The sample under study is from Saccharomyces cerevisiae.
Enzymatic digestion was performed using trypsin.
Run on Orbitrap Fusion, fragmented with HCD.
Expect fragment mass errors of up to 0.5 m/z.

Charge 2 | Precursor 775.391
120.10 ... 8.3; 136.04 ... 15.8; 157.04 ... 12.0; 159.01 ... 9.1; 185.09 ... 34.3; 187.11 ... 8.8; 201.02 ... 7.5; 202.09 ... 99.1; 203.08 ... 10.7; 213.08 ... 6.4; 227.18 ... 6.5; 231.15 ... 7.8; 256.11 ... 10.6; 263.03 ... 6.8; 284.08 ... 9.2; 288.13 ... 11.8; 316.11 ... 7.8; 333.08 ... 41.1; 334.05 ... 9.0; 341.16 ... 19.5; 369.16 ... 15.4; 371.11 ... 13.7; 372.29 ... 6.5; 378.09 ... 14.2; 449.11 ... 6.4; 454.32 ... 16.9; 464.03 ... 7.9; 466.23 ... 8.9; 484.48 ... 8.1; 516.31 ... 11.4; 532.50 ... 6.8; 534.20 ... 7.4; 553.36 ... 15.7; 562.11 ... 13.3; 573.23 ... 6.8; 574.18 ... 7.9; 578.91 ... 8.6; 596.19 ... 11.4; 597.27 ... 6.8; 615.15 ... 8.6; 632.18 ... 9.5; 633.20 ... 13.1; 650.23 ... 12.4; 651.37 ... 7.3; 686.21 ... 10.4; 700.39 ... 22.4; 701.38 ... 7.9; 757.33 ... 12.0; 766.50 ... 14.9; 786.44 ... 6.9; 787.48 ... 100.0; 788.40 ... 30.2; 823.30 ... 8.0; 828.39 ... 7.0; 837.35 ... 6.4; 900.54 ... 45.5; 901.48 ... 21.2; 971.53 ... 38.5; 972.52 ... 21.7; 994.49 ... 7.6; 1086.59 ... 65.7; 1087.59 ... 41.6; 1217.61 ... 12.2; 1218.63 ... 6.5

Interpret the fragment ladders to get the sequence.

Precursor m/z 775.391 at 2+ works out to 1548.767 Da neutral mass.

y ions, from the C-terminus, starting at water plus a proton (19.018):
y(n) 185.09: +166.07 = residues left unassigned
y(n) 284.08: +98.99 = V
y(n) 341.16: +57.08 = G
y(n) 454.32: +113.16 = L/I
y(n) 553.36: +99.04 = V
y(n) 700.39: +147.03 = F
y(n) 787.48: +87.09 = S
y(n) 900.54: +113.06 = L/I
y(n) 971.53: +70.99 = A
y(n) 1086.59: +115.06 = D
y(n) 1217.61: +131.02 = M
From the final y ion to the full peptide (MH+): 332.16 = residues left unassigned

Reading from the N-terminal end, the b series starts at a proton (1.007):
b2 202.09: +201.08 = a mass that would fit N + S
b3 333.08: +130.99 = M
b4 464.03: +130.95 = M
b(n) 650.23: +186.20 = a mass that would fit W, or A + D, or E + G, or S + V

Combined: <gap 201.08>MMDALSFVLGV<gap 166.07>. These steps give only the mass of each gap. Leu and Ile weigh the same, so both are written L.

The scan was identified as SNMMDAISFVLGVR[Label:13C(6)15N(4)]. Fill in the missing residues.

- SN: calculated 201.075, observed 201.08
- R[Label:13C(6)15N(4)]: calculated 166.109, observed 166.07
The peptide's calculated mass is 1548.767 Da.

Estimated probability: 0.99
Fragment ions: Imm-F 120.10, y1 185.09, b2 202.09, y2 284.08, b3-NH3 316.11, b3 333.08, y3 341.16, y4 454.32, b4 464.03, y5 553.36, b5-NH3 562.11, b6-H2O 632.18, b6-NH3 633.20, b6 650.23, y6 700.39, y6 iso1 701.38, prec-H2O²⁺ 766.50, y7 787.48, y7 iso1 788.40, y8 900.54, y8 iso1 901.48, y9 971.53, y9 iso1 972.52, y10 1086.59, y10 iso1 1087.59, y11 1217.61, y11 iso1 1218.63